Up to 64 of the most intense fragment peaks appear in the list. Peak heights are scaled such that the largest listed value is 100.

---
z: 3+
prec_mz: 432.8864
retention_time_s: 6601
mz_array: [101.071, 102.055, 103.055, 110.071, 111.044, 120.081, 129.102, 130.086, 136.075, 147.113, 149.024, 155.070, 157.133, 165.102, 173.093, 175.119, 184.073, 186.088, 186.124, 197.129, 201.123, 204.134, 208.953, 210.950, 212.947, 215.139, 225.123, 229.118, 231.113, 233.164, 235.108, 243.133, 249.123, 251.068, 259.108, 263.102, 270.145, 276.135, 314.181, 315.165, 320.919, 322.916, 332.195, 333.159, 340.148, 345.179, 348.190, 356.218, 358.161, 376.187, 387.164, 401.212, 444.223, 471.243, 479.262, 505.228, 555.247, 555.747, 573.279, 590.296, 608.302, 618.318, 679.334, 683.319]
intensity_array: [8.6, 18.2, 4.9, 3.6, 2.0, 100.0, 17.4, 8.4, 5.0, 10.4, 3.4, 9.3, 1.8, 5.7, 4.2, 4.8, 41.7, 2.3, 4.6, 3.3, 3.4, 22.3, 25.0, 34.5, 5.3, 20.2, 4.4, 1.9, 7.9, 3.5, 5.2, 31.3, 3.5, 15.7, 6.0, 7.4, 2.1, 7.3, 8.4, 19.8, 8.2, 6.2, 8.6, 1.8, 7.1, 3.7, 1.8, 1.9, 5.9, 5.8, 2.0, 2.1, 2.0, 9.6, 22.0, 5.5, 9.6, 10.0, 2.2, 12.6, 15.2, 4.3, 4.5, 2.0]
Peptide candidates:
- LELDFAEFQGK, probability 0.99
Formula: C60H89N13O19 | From protein: NAD(P)H dehydrogenase (quinone) (D9Q98_006859, A0A9D4TIZ9) | Observed mass: 1295.637 Da
Labelled peaks:
  120.081 imm F
  243.133 b2
  204.134 y2
  479.262 y4
  215.139 a2
  315.165 y3-NH3
  102.055 imm E
  129.102 y1-H2O
  608.302 y5
  590.296 y5-H2O
  147.113 y1
  471.243 b4
  101.071 imm Q
  332.195 y3
  314.181 y3-H2O
  130.086 y1-NH3
  263.102 int. DF
  276.135 int. FQ
  340.148 int. ELD-H2O
  358.161 int. ELD
  376.187 int. LDF
  505.228 int. ELDF
  235.108 int. DF-CO
  186.124 y2-H2O
  679.334 y6
  225.123 b2-H2O
  618.318 b5
  201.123 int. LD-CO
  186.088 int. QG
  229.118 int. LD
  356.218 b3

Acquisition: The sample material stems from Chlorella vulgaris. The study compares protein extraction from the green alga Chlorella vulgaris by classical microwave treatment and by a self-developed spark discharge (plasma), and looks at protein modifications to judge which method is gentler. Proteins were recovered from the supernatant and the pellet, processed either directly after treatment or after 2 h incubation on ice. Sample details: material: whole cells; treatment: spark discharge; extract: pellet; time: directly processed. Peptides were generated by digestion with trypsin. Mass spectrometer: Q Exactive. Fragmentation method: HCD.